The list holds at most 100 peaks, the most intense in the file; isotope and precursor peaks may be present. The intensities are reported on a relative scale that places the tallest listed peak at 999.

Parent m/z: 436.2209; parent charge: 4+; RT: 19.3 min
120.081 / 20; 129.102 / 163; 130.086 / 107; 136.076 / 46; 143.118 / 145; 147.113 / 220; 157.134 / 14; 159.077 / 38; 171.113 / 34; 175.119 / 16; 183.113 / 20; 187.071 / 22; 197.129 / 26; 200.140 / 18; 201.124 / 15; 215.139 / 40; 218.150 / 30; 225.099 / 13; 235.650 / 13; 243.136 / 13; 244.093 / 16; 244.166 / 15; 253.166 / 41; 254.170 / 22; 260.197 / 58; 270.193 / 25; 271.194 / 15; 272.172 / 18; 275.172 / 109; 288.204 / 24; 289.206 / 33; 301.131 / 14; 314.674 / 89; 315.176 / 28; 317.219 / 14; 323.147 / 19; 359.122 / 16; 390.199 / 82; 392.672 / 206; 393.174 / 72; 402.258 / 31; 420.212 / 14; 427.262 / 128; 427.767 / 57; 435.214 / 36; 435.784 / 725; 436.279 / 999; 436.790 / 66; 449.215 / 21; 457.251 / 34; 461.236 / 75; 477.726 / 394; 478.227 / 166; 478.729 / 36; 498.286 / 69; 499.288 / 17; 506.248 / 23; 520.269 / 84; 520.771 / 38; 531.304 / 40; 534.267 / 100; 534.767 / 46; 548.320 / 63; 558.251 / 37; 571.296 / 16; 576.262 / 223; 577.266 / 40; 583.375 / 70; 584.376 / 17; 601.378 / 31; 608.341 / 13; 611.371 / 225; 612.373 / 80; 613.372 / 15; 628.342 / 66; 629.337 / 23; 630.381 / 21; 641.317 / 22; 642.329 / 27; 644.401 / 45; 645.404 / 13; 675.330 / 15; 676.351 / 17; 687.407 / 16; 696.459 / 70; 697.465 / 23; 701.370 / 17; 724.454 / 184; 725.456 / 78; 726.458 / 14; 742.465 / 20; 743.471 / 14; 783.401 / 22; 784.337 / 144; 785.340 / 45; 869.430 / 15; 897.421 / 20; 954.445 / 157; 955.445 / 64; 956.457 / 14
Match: GIPRHDYDIVDADGAK
Confidence: 99%
Mods: none
Chemical formula: C75H116N22O26
Theoretical neutral mass: 1740.8431 Da
Precursor error: +6.5 ppm
Backbone bonds with an ion: 11 of 15
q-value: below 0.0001
Protein: Aminomethyltransferase (gcvT, F0RH85)
Observed mass: 1740.854 Da
Annotation:
mz,ion
147.113,y1+
218.150,y2+
275.172,y3+
390.199,y4+
461.236,y5+
576.262,y6+
675.330,y7+
171.113,b2+
676.351,b6+
420.212,b7++
954.445,b8+
477.726,b8++
534.267,b9++
641.317,b11++
129.102,y1-H2O+
130.086,y1-NH3+
200.140,y2-H2O+
201.124,y2-NH3+
558.251,y6-H2O+
143.118,a2+
159.077,DA-CO internal
187.071,DA internal
244.093,ADG internal
359.122,DADG internal
506.248,PRHD internal
784.337,PRHDYD internal
136.076,immonium Y
478.227,b8++ 13C
478.729,b8++ 13C2
534.767,b9++ 13C
577.266,y6+ 13C
785.340,PRHDYD internal 13C
955.445,b8+ 13C

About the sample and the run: The study's record names Cellulophaga lytica and Pseudosulfitobacter pseudonitzschiae. Recorded for this sample: material: cells from agar colonies; medium: RMAR agar (1.2% agar). enzyme=trypsin. For these measurements the instrument was Orbitrap Exploris 480 and fragmentation was done by HCD.